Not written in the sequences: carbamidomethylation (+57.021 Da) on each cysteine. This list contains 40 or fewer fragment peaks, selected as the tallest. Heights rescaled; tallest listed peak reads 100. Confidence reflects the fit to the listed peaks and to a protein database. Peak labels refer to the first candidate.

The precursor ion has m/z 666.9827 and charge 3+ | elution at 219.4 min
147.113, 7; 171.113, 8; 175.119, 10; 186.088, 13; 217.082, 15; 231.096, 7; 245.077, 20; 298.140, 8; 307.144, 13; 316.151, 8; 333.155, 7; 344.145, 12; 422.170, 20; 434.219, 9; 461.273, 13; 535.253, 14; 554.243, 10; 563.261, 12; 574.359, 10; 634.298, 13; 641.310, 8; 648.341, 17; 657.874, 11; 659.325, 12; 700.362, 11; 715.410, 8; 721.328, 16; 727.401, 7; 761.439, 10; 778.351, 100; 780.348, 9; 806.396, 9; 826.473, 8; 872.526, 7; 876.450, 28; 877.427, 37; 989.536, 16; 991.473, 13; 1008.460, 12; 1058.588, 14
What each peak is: 175.119 = y1; 186.088 = internal GQ; 217.082 = b2; 231.096 = internal TE; 298.140 = b3-H2O; 316.151 = b3; 333.155 = internal FGQ; 434.219 = y3; 563.261 = y4; 634.298 = y5; 641.310 = b6-H2O; 659.325 = b6; 721.328 = y6; 778.351 = y7; 806.396 = b7; 877.427 = y8; 991.473 = b9; 1008.460 = y9
Possible peptides: {"TDVTELFGQMVGSAEMQR": 0.99}
Modified residues: none | Elemental formula: C83H135N23O30S2 | Monoisotopic mass: 1997.9187 Da | Mass error: +3.8 ppm | Share of listed intensity explained: 53% | Bonds covered: 12 of 17 | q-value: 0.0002 | Measured neutral mass: 1997.926 Da | Order taken from the database: T1-D2, T4-L6, G8-Q9, M16-Q17

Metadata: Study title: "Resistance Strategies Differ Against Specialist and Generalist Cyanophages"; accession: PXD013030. The sample: organism: Synechococcus; treatment: cyanophage infection. The proteins underwent trypsin digestion. These are HCD spectra acquired on Q Exactive.